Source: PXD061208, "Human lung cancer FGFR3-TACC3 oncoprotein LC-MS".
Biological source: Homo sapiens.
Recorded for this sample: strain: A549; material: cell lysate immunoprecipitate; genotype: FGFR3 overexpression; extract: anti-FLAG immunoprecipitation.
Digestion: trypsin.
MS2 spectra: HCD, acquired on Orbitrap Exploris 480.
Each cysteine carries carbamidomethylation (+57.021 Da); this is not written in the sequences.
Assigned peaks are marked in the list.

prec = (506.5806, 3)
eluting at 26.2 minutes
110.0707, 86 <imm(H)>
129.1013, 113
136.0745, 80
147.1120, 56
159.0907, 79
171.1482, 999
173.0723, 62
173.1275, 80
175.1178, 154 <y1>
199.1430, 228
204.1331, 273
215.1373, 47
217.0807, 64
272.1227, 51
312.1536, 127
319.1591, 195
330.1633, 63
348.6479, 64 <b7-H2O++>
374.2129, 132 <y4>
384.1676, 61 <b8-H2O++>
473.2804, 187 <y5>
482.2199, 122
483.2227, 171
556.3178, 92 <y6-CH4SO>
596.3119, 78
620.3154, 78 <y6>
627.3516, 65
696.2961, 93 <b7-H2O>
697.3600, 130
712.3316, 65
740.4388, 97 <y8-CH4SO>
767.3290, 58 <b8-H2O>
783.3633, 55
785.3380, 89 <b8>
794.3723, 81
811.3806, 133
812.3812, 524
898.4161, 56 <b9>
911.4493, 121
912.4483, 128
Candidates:
1) HSETSATALM[+15.9949]VAAGR (0.90)
Mods: oxidation on M10; Molecular formula: C61H104N20O23S; Precursor mass error: -6.9 ppm; Intensity explained: 23%; Bond coverage: 5 of 14; From protein: 3'-5' RNA helicase YTHDC2 (YTHDC2, Q9H6S0); Taxon: Homo sapiens; Precursor neutral mass: 1516.720 Da; Stretches of unproven order: H1-A8, A12-G14